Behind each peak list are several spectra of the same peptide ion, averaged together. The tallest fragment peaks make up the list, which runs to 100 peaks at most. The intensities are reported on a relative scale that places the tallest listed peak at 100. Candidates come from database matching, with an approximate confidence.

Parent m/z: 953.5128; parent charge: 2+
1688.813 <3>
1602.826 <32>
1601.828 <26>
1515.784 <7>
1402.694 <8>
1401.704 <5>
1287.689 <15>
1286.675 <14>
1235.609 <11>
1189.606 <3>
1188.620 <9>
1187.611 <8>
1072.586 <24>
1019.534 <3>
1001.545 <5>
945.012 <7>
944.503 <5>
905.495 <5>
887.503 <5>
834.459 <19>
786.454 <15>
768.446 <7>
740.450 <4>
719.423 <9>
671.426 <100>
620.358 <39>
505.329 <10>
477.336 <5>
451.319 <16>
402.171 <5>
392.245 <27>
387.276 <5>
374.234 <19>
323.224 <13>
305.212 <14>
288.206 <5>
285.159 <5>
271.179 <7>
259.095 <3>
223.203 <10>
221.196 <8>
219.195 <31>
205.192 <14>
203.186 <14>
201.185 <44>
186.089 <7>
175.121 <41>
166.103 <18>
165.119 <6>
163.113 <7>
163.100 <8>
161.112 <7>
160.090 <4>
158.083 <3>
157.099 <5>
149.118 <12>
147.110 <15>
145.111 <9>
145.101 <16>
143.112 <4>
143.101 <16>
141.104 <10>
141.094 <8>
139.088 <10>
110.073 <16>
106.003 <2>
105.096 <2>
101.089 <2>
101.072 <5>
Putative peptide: (+304.21)-SLDVDANTN(+0.98)GQVVIR
How sure: confident, 99%
Molecular formula: C73[13C]7H136N23[15N]O29; Theoretical neutral mass: 1905.0110 Da; Intensity explained: 57%; Order not fixed by the main ion series: G10-V12
Explained peaks:
175.12	y_1
288.21	y_2
387.28	y_3
671.43	y_6
786.45	y_7
887.50	y_8
1001.55	y_9
1072.59	y_10
1187.61	y_11
1286.68	y_12
1401.70	y_13
392.25	b_1
505.33	b_2
620.36	b_3
719.42	b_4
834.46	b_5
905.50	b_6
1019.53	b_7
1235.61	b_9
271.18	y_2-NH3
1402.69	b_11-H2O
1601.83	b_13-NH3
477.34	a_2
944.50	precursor-H2O²⁺
945.01	precursor-NH3²⁺
186.09	int(AN)
285.16	int(GQV)
402.17	int(DANT)
101.07	imm Q
305.21	tag ion
1188.62	y_11 13C
1189.61	y_11 13C2
1287.69	y_12 13C
1602.83	b_13-NH3 13C

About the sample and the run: The biological source of the sample is Escherichia coli. Method used for fragmentation: HCD.